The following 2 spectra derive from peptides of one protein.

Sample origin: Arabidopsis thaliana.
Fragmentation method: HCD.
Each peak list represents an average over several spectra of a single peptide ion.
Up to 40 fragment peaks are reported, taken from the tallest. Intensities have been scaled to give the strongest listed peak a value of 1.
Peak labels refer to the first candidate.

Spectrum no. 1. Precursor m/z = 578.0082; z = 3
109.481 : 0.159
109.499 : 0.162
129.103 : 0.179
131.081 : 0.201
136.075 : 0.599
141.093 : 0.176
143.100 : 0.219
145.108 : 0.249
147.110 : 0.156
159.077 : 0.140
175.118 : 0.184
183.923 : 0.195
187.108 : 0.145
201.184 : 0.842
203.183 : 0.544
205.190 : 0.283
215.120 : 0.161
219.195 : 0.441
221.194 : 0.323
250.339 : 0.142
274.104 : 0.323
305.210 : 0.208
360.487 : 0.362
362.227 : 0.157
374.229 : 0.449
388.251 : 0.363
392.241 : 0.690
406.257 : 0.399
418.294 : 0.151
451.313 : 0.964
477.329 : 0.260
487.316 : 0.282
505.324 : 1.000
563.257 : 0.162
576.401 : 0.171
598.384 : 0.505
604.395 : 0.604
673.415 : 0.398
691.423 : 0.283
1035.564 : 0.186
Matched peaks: 274.104 int TGD, 305.210 cleaved tag, 392.241 b1, 451.313 y1, 477.329 a2, 487.316 b2-H2O, 505.324 b2, 576.401 a3, 598.384 y2, 604.395 b3, 673.415 b4-H2O, 691.423 b4, 1035.564 b8
Possible peptides:
1. (+304.21)-SLVSATGDVFK(+304.21) - high, 99%

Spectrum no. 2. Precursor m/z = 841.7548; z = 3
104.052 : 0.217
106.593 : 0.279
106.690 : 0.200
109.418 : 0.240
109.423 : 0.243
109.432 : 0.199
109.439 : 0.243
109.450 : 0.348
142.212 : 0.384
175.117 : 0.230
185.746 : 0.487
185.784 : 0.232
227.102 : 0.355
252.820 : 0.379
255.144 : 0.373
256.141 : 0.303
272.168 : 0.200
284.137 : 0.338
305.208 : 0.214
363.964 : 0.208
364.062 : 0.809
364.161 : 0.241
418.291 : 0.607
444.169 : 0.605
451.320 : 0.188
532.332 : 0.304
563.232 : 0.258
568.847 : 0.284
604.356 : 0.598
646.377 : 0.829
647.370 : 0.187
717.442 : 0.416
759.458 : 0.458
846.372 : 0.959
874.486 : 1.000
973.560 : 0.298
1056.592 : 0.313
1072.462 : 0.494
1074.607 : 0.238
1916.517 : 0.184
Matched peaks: 104.052 M immonium, 175.117 y1, 227.102 int PE, 255.144 y2-NH3, 256.141 int PW-CO, 272.168 y2, 284.137 int PW, 305.208 cleaved tag, 418.291 b1, 444.169 int PWC(+57.02), 532.332 b2, 563.232 y4, 646.377 b3, 647.370 b3 iso1, 759.458 b4, 846.372 y6, 874.486 b5, 973.560 b6, 1056.592 b7-H2O, 1072.462 y8, 1074.607 b7
Possible peptides:
1. (+304.21)-INNLDVTMVFPEPWC(+57.02)MPR - high, 99%

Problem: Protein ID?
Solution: Monodehydroascorbate reductase 1, peroxisomal (MDAR1, Q9LFA3).

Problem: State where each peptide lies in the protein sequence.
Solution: SLVSATGDVFK (104-114), INNLDVTMVFPEPWCMPR (184-201).

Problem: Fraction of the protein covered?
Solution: covered=29; length=434 residues; coverage=7%